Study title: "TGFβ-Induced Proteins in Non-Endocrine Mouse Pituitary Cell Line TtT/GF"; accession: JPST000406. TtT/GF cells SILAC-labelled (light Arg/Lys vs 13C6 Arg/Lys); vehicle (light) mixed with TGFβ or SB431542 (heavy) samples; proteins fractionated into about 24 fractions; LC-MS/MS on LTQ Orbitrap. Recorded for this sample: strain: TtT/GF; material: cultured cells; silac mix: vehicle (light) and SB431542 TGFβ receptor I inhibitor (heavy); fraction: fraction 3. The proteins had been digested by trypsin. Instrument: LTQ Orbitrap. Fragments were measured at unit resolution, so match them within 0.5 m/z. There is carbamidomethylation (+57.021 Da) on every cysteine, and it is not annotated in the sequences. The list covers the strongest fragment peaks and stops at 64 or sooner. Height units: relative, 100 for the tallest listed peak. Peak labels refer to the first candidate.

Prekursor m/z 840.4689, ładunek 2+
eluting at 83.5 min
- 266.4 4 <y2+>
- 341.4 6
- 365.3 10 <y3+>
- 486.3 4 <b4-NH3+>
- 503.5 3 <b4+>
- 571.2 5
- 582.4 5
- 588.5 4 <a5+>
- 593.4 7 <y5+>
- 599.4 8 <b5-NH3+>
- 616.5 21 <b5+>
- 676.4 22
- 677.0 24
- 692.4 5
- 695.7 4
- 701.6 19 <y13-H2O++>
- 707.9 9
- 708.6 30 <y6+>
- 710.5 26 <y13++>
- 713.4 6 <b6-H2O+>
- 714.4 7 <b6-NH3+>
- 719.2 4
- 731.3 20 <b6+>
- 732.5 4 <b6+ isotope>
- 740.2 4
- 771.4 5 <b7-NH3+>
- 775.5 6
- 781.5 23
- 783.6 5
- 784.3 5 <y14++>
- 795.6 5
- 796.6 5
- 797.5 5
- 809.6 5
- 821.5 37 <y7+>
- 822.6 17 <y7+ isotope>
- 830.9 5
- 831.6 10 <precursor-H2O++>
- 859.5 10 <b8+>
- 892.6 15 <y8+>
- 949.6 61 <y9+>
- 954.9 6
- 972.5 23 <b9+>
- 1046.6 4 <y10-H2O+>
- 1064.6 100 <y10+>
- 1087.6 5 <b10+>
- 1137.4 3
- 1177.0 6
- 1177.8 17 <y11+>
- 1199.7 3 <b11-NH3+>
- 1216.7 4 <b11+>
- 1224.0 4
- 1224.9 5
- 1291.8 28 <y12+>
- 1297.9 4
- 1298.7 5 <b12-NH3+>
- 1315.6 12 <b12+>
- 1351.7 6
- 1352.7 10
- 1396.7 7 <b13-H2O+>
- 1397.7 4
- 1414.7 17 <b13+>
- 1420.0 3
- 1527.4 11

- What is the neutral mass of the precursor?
  M = (m/z − 1.00728) × 2 = 1678.923 Da.

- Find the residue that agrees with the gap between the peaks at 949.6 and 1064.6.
  Gap 115.0: aspartate (D), residue mass 115.0.

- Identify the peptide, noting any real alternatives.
  IFQNLDGALDEVVLK(+6.02), high

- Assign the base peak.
  Assignment for m/z 1064.6: y10+, i.e. the last 10 residues (DGALDEVVLK), charge 1+.

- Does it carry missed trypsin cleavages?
  Count: 0.

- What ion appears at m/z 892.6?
  m/z 892.6 represents y8+, namely the last 8 residues (ALDEVVLK), charge 1+.